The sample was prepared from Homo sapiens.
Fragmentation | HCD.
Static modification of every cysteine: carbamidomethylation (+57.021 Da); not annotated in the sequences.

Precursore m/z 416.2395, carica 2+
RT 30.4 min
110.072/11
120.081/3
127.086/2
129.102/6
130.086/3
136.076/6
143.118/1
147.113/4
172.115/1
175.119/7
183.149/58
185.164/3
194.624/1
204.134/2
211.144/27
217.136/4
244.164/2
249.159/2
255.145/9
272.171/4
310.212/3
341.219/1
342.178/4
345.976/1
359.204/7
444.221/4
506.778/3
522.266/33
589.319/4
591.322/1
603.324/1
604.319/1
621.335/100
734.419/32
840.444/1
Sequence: PIVYSPR
Reliability: 99%
Theoretical neutral mass: 830.4650 Da | Mass error: -0.7 ppm | Matched intensity: 83% | Bond coverage: 6 of 6 | Taxon: Homo sapiens | Observed mass: 830.464 Da | Stretches of unproven order: none
Ions assigned:
mz,ion
136.076,immonium Y
175.119,y1
183.149,a2
211.144,b2
255.145,y2-NH3
272.171,y2
310.212,b3
342.178,y3-NH3
359.204,y3
522.266,y4
603.324,y5-H2O
621.335,y5
734.419,y6